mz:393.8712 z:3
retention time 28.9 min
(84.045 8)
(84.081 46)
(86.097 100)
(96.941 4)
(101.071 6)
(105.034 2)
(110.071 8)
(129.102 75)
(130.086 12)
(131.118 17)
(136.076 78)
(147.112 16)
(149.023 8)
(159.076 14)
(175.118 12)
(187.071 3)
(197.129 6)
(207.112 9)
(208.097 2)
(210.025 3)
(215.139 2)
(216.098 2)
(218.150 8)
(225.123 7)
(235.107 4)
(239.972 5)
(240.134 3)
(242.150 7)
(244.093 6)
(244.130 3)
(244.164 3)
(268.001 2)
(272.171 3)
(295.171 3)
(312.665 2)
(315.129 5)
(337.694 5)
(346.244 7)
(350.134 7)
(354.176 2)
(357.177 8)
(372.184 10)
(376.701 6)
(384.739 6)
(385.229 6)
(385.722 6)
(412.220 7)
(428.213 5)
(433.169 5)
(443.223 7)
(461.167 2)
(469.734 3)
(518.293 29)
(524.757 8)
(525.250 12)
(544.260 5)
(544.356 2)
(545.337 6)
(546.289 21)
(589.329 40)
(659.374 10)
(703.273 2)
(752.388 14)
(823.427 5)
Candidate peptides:
1. LQDAYAGDKAK	99%
Chemical formula: C51H82N14O18
Precursor error: -1.2 ppm
Cleavages seen: 8 of 10
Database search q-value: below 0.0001
Neutral mass: 1178.592 Da
Residues whose order the peaks leave open: L1-Q2, G7-D8
Fragment assignments: y_1 +K at 147.112 | y_2 +A at 218.150 | y_3 +K at 346.244 | y_5 +GD at 518.293 | y_6 +A at 589.329 | y_6^2 at 295.171 | y_7 +Y at 752.388 | y_7^2 at 376.701 | y_8 +A at 823.427 | y_8^2 at 412.220 | y_9^2 +D at 469.734 | b_2 +LQ at 242.150 | b_3 +D at 357.177 | b_4 +A at 428.213 | y_1-H2O at 129.102 | y_1-NH3 at 130.086 | y_10-H2O^2 at 524.757 | y_10-NH3^2 at 525.250 | b_2-NH3 at 225.123 | int. DA-CO at 159.076 | int. DA at 187.071 | int. AY-CO at 207.112 | int. QD-CO at 216.098 | int. AY at 235.107 | int. QD at 244.093 | int. DK at 244.130 | int. QDA at 315.129 | int. DAY at 350.134 | int. AGDK at 372.184 | immonium Q-NH3 at 84.045 | immonium K-NH3 at 84.081 | immonium L/I at 86.097 | immonium Q at 101.071 | immonium Y at 136.076

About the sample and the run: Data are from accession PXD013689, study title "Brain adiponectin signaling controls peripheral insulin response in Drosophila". This one is from Drosophila melanogaster. Anti-Myc µMACS immunoprecipitation from whole larval lysate, SDS elution, trypsin digestion, nanoLC-MS/MS on EASY-nLC 1000 with Q Exactive Plus; Mascot/Proline identification, spectral-count quantification with an edgeR negative-binomial test. Experimental condition: material: whole larvae lysate; extract: anti-Myc immunoprecipitation. The peptides result from digestion with trypsin.